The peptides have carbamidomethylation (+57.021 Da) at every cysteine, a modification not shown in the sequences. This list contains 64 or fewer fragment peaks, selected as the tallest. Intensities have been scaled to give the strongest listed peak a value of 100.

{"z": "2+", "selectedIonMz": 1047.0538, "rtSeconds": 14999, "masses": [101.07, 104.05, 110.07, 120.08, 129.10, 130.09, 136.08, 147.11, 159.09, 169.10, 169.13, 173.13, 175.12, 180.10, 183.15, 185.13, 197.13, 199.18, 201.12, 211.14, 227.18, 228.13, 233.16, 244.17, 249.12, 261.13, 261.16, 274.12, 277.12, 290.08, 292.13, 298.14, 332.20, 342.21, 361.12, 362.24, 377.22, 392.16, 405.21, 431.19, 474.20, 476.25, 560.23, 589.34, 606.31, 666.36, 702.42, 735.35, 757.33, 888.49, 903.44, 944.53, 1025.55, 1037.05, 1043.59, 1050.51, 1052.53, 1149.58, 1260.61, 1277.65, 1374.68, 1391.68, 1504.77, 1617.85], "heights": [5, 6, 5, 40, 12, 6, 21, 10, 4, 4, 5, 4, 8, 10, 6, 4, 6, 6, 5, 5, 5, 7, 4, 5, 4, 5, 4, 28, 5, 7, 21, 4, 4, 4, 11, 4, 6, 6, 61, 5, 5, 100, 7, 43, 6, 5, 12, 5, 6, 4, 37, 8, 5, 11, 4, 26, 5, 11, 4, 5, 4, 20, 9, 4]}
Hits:
1. [Carbamyl]-TFLALINQVFPAEEDSKK (99%)
Monoisotopic mass: 2092.0841 Da | Cleavages seen: 13 of 17 | Neutral mass: 2092.093 Da | Order taken from the database: T1-F2, P11-A12, E14-D15, S16-K17
Marked peaks:
- immonium Q, 101.07
- immonium F, 120.08
- y(1)-H2O, 129.10
- y(1)-NH3, 130.09
- y(1), 147.11
- internal-PA, 169.10
- internal-LA, 185.13
- internal-LI-CO, 199.18
- internal-LI, 227.18
- internal-IN, 228.13
- internal-FL-CO, 233.16
- internal-FL, 261.16
- b(2)-H2O, 274.12
- b(2), 292.13
- internal-PAE, 298.14
- internal-FLA, 332.20
- y(3), 362.24
- a(3), 377.22
- b(3), 405.21
- b(4), 476.25
- b(5), 589.34
- y(5), 606.31
- b(6), 702.42
- y(6), 735.35
- y(8), 903.44
- b(8), 944.53
- b(9), 1043.59
- y(9), 1050.51
- y(10), 1149.58
- y(11)-NH3, 1260.61
- y(11), 1277.65
- y(12), 1391.68
- y(13), 1504.77
- y(14), 1617.85

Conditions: Sample from Homo sapiens. Conditions of this sample: material: cell line; strain: SNU119. For digestion, trypsin was used. Fragmentation by HCD.